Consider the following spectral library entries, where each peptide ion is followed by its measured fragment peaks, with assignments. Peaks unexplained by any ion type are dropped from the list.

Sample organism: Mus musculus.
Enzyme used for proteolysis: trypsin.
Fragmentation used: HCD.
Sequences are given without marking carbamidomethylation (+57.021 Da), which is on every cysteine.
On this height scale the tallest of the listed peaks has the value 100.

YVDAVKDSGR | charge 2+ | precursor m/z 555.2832
136.076  88 "Y immonium"
159.077  4 "int DA-CO"
175.119  6 "y1"
187.071  4 "int DA"
215.103  3 "int VD"
235.144  80 "a2"
263.139  18 "b2"
281.651  3 "y5^2+"
286.140  9 "int VDA"
319.173  30 "y3"
331.185  3 "y6^2+"
366.704  9 "y7^2+"
378.166  23 "b3"
424.217  27 "y8^2+"
434.200  19 "y4"
449.203  10 "b4"
473.752  18 "y9^2+"
562.295  41 "y5"
661.363  27 "y6"
732.401  28 "y7"
829.419  3 "y8-H2O"
830.402  5 "y8-NH3"
847.427  100 "y8"
946.496  10 "y9"
P(correct): 99%